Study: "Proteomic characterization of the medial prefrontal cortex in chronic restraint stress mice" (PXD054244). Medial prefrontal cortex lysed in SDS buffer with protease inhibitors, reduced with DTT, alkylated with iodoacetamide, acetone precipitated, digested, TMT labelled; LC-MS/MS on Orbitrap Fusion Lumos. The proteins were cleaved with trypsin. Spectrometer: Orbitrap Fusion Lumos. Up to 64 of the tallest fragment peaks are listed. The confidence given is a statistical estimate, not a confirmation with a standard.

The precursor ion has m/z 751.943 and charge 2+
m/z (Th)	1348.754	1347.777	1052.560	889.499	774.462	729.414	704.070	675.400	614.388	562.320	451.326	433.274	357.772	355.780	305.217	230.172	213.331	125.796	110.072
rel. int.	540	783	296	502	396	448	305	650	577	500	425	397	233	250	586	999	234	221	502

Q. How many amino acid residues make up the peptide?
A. Its length is 7 residues.

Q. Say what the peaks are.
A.
305.22: intact tag
433.27: b1
451.33: y1
562.32: b2
614.39: y2
675.40: b3
729.41: y3
774.46: b4
889.50: b5
1052.56: b6

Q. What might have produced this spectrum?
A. (+304.21)-QELVDYK(+304.21)
Confidence: confident
Alternatives: none close

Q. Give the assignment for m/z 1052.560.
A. m/z: 1052.560 | Ion: b6 | Description: the first 6 residues (QELVDY), charge 1+

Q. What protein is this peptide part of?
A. Golgin subfamily A member 5 (Golga5, Q9QYE6), residues 424 to 430.

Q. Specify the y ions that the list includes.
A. y1, y2 and y3.